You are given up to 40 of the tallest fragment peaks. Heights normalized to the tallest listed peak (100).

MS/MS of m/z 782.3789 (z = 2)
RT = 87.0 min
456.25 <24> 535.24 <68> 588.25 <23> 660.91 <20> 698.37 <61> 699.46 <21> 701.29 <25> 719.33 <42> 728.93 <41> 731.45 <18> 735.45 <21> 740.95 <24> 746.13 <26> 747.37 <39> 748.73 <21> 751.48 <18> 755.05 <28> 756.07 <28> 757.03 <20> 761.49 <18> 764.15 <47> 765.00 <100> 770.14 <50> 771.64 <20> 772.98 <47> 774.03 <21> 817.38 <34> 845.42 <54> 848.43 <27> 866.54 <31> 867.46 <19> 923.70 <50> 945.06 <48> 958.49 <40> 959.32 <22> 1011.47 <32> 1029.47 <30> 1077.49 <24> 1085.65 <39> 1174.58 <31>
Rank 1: EFLSELFYSIC(cam)R
Posterior probability: 90%
Chemical formula: C72H106N16O21S
Monoisotopic mass: 1562.7439 Da
Error: -0.4 ppm
Bond coverage: 5 of 11
Residues the ladder does not order: E1-L3, S4-E5, S9-R12
Assigned peaks: 535.24 [y4]; 588.25 [b5-H2O]; 698.37 [y5]; 699.46 [y5+i]; 701.29 [b6-H2O]; 719.33 [b6]; 845.42 [y6]; 848.43 [b7-H2O]; 866.54 [b7]; 867.46 [b7+i]; 958.49 [y7]; 959.32 [y7+i]; 1011.47 [b8-H2O]; 1029.47 [b8]; 1174.58 [y9]

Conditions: Only two runs are present: one labelled as a control and one labelled 'PDSSalt', probably a salt treatment or a different sample type. Digestion of the proteins employed trypsin. The fragmentation method was CID. The fragment scans are low resolution (about ±0.5 m/z).